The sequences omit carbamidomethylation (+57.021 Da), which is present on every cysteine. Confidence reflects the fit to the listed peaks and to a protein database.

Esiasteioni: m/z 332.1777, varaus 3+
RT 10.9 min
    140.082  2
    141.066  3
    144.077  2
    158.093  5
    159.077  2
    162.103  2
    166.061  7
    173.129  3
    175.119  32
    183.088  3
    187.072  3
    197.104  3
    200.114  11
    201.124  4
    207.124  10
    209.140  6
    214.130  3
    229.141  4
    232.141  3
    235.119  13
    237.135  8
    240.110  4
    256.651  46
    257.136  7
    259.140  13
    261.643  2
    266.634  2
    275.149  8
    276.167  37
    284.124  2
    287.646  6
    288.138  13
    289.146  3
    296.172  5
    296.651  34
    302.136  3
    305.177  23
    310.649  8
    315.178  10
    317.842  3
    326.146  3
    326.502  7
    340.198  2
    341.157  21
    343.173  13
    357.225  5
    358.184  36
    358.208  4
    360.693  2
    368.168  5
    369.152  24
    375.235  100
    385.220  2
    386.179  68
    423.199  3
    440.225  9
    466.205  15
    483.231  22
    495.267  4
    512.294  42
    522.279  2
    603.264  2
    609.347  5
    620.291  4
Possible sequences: {"[Carbamyl]-RGEPHVTR": "99%"}
Mods: carbamylation on the N-terminus | Theoretical neutral mass: 993.5104 Da | Cleavages seen: 7 of 7 | Neutral mass: 993.511 Da | Order not fixed by the main ion series: none
Interpreted peaks:
    140.082  2 "?"
    141.066  3 "?"
    144.077  2 "?"
    158.093  5 "y1-NH3"
    159.077  2 "int GE-CO"
    162.103  2 "?"
    166.061  7 "?"
    173.129  3 "int VT-CO"
    175.119  32 "y1"
    183.088  3 "?"
    187.072  3 "int GE"
    197.104  3 "?"
    200.114  11 "b1"
    201.124  4 "int VT"
    207.124  10 "int PH-CO"
    209.140  6 "int HV-CO"
    214.130  3 "?"
    229.141  4 "a2"
    232.141  3 "?"
    235.119  13 "int PH"
    237.135  8 "int HV"
    240.110  4 "b2-NH3"
    256.651  46 "y4++"
    257.136  7 "b2"
    259.140  13 "y2-NH3"
    261.643  2 "?"
    266.634  2 "?"
    275.149  8 "?"
    276.167  37 "y2"
    284.124  2 "int GEP"
    287.646  6 "?"
    288.138  13 "?"
    289.146  3 "?"
    296.172  5 "y5-H2O++"
    296.651  34 "?"
    302.136  3 "b5-NH3++"
    305.177  23 "y5++"
    310.649  8 "b5++"
    315.178  10 "?"
    317.842  3 "?"
    326.146  3 "?"
    326.502  7 "parent-NH3+++"
    340.198  2 "?"
    341.157  21 "?"
    343.173  13 "?"
    357.225  5 "y3-H2O"
    358.184  36 "a3"
    358.208  4 "y3-NH3"
    360.693  2 "y6-H2O++"
    368.168  5 "b3-H2O"
    369.152  24 "b3-NH3"
    375.235  100 "y3"
    385.220  2 "?"
    386.179  68 "b3"
    423.199  3 "?"
    440.225  9 "?"
    466.205  15 "b4-NH3"
    483.231  22 "b4"
    495.267  4 "y4-NH3"
    512.294  42 "y4"
    522.279  2 "?"
    603.264  2 "b5-NH3"
    609.347  5 "y5"
    620.291  4 "b5"

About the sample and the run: Species sampled: Homo sapiens. The protein sample was treated with trypsin for digestion. Spectra were acquired by HCD fragmentation.